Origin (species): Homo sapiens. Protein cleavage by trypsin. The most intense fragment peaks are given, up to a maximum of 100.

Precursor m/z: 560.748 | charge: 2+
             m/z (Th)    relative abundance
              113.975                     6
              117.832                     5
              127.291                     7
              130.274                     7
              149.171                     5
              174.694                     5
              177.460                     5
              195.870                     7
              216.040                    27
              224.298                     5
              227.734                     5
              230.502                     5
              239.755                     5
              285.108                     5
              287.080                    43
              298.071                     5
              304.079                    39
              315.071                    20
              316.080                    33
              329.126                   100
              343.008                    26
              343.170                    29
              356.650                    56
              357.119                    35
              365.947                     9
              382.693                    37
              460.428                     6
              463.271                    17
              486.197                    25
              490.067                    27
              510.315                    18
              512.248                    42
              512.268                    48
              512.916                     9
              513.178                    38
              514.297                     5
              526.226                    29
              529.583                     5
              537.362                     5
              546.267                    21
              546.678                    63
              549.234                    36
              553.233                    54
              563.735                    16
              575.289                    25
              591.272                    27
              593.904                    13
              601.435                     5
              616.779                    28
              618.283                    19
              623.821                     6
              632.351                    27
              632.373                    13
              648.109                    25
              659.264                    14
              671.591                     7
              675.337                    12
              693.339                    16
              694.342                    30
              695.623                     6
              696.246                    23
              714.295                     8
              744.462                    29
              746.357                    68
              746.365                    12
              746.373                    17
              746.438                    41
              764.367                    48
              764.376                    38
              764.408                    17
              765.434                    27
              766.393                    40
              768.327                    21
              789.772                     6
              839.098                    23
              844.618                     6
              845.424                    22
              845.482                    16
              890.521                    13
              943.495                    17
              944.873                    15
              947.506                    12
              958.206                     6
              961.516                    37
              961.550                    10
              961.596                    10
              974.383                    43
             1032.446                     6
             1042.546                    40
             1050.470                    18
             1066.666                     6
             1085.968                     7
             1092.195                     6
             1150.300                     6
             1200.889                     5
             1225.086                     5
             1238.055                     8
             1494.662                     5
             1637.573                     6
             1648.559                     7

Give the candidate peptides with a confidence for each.
  Y[+79.9663]IAFDFHK | very likely, 90%

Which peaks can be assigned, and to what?
a2 (329.126) | b7 (974.383) | y6 (764.376) | y6++ (382.693) | b2 (357.119) | a1 (216.040) | y4 (546.267) | y5 (693.339) | y5-H2O (675.337) | y6-H2O (746.365)

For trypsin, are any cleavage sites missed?
Zero missed sites.

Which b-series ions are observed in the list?
b2 and b7.

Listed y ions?
y4, y5 and y6.